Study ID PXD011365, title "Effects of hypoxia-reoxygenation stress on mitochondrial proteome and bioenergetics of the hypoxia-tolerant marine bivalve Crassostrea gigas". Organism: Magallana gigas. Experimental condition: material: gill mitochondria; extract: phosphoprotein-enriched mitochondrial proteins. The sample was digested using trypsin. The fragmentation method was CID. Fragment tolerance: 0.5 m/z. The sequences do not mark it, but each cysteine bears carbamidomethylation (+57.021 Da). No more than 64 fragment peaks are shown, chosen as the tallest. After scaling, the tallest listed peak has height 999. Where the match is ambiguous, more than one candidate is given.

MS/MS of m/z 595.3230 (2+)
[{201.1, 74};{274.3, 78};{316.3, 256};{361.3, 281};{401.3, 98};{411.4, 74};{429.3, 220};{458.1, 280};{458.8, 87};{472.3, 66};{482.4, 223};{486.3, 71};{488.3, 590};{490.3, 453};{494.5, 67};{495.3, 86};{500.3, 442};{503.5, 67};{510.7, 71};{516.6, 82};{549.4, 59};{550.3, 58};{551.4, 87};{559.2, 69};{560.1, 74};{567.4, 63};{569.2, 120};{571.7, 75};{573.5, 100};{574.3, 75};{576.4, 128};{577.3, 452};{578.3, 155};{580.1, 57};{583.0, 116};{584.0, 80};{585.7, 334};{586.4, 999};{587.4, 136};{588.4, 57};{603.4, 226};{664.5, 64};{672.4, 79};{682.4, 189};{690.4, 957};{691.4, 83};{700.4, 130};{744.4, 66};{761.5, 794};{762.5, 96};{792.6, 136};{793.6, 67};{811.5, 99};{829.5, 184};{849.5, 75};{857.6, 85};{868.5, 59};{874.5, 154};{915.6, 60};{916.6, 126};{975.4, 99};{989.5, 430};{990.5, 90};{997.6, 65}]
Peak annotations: {"y2": 274.3, "y3": 361.3, "y4": 490.3, "y5": 603.4, "y6": 690.4, "y7": 761.5, "y8": 874.5, "y9": 989.5, "y9^2+": 495.3, "b2": 201.1, "b3": 316.3, "b4": 429.3, "b5": 500.3, "b7": 700.4, "b8": 829.5, "b9": 916.6, "y7-NH3": 744.4, "y9-H2O^2+": 486.3, "b4-H2O": 411.4, "b5-H2O": 482.4, "b7-H2O": 682.4, "b8-H2O": 811.5, "b10-H2O": 997.6, "a4": 401.3, "parent-H2O^2+": 586.4, "y6 iso1": 691.4, "y7 iso1": 762.5, "y9 iso1": 990.5}
Peptide call: SLDLASLESVR
Assignment confidence: 99%
Modifications: none
Calculated mass: 1188.6350 Da
Precursor mass error: -3.0 ppm
Bond coverage: 8 of 10
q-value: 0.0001
Order not fixed by the main ion series: S1-L2, V10-R11